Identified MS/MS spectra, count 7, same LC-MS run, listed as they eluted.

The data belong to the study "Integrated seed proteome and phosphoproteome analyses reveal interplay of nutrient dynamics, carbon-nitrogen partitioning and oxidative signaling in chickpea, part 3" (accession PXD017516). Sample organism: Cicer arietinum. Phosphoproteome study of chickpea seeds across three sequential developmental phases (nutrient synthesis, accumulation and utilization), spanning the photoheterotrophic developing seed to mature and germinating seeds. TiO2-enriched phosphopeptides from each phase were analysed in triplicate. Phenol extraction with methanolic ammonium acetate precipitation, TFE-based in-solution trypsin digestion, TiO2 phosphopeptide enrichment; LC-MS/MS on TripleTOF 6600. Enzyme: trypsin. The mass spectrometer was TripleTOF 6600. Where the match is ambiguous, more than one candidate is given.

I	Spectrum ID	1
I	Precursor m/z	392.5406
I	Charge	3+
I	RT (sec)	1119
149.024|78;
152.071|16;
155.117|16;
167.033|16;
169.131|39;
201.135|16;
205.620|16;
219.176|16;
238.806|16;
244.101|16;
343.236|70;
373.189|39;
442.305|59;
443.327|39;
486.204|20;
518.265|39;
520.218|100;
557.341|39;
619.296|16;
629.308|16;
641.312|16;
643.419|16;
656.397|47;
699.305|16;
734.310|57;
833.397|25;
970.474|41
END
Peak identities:
y_3	343.236
b_3	373.189
y_4	442.305
b_4	520.218
y_5	557.341
b_5	619.296
y_6	656.397
b_6	734.310
b_7	833.397
Best match: DRTM(+15.99)VDVPVK
Probability correct: 0.99

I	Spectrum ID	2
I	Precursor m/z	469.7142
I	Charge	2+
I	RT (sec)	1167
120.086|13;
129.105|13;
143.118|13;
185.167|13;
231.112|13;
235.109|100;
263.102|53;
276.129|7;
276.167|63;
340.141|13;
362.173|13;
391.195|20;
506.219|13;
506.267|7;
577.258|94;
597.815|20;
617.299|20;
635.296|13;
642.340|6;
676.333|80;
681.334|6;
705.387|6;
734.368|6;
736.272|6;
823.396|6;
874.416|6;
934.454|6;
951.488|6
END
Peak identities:
a_2	235.109
b_2	263.102
y_2	276.167
b_3	362.173
y_3	391.195
y_4	506.219
y_5	577.258
y_6	676.333
y_7	823.396
Best match: DFVADDTR
Probability correct: 0.99

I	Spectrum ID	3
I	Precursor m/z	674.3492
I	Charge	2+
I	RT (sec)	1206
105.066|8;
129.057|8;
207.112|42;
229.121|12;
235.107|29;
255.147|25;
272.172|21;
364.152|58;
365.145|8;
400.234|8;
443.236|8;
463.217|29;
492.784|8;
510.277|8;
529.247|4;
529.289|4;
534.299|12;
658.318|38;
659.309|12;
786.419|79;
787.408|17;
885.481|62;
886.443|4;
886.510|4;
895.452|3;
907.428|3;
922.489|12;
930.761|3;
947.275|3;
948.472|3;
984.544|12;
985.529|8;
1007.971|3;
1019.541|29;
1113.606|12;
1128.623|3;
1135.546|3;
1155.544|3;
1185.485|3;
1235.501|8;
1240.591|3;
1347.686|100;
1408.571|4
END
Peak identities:
a_2	207.112
internal-EV	229.121
b_2	235.107
y_2-17	255.147
y_2	272.172
b_3	364.152
y_3	400.234
y_7^2	443.236
b_4	463.217
y_8^2	492.784
y_5	658.318
y_6	786.419
y_7	885.481
b_8	948.472
y_8	984.544
y_9	1113.606
Best match: SFEVVKEEQPR
Probability correct: 0.99

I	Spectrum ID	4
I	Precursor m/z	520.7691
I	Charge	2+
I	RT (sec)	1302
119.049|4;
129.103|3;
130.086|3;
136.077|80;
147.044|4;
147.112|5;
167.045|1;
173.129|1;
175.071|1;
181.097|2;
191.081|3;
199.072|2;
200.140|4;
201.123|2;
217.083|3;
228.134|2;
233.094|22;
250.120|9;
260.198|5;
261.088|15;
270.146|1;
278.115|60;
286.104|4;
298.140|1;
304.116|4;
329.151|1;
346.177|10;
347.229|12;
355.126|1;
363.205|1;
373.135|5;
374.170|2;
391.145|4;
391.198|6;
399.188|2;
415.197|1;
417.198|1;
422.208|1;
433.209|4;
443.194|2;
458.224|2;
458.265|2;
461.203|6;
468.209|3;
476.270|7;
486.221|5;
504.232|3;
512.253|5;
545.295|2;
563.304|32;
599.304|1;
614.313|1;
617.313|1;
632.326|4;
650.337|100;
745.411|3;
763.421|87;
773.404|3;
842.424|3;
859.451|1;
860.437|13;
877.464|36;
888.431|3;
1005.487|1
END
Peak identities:
y_1-18	129.103
y_1-17	130.086
imm Y	136.077
y_1	147.112
internal-IS-28	173.129
internal-SS	175.071
internal-SE-18	199.072
internal-NI-28	200.140
internal-IS	201.123
internal-SE	217.083
internal-NI	228.134
a_2	250.120
y_2	260.198
b_2-17	261.088
b_2	278.115
internal-SSE-18	286.104
internal-SSE	304.116
y_3	347.229
a_3	363.205
b_3-17	374.170
internal-SSES	391.145
b_3	391.198
internal-ISSE	417.198
y_4-18	458.265
b_4-17	461.203
y_4	476.270
p-17^2	512.253
y_5-18	545.295
y_5	563.304
y_6-18	632.326
y_6	650.337
y_7-18	745.411
y_7	763.421
y_8-18	859.451
y_8-17	860.437
y_8	877.464
Best match: YNISSESLK
Probability correct: 0.90

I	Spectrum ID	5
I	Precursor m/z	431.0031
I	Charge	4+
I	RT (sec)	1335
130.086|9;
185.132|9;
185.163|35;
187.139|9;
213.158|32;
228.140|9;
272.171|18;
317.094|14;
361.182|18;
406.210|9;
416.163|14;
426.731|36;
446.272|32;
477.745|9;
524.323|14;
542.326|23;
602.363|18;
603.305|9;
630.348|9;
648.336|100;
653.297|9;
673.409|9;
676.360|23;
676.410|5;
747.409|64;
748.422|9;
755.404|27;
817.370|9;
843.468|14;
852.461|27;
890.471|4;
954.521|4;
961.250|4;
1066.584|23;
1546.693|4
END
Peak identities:
y_2	272.171
y_7^2	426.731
b_6-18	524.323
b_6	542.326
y_14^2	747.409
y_6	755.404
y_7	852.461
y_9	1066.584
Best match: VKGGLSIITPPEKEPR
Probability correct: 0.90

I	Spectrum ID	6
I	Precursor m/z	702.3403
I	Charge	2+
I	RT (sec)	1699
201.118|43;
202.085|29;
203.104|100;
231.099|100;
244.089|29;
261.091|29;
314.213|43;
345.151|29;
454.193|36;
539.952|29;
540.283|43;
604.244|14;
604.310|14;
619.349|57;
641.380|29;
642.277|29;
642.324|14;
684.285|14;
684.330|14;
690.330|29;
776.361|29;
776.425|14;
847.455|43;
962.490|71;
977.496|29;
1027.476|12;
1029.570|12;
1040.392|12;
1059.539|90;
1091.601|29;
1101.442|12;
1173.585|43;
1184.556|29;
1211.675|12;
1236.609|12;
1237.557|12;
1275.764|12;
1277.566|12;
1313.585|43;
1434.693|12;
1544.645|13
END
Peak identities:
a_2	203.104
b_2	231.099
y_5	619.349
y_7	847.455
y_8	962.490
y_9	1059.539
y_10	1173.585
Best match: TENPDEVMEIVK
Probability correct: 0.90

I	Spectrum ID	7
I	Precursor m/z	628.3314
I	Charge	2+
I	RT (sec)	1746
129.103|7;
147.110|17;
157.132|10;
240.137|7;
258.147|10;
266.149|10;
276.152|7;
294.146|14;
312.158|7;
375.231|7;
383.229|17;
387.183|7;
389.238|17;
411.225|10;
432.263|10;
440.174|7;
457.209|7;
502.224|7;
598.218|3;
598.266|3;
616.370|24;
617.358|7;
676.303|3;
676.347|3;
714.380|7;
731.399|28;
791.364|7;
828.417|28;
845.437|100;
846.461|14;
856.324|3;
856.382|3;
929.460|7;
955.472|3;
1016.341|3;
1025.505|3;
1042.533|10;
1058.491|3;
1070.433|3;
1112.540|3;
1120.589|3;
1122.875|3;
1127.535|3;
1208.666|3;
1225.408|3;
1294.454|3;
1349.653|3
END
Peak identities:
y_1-18	129.103
y_1	147.110
y_2-18	258.147
y_2	276.152
b_3-18	294.146
b_3	312.158
a_4	383.229
y_3	389.238
b_4	411.225
y_6	616.370
y_7-17	714.380
y_7	731.399
y_8-17	828.417
y_8	845.437
Best match: (-17.03)-QSLVNDGGIIEK
Probability correct: 0.99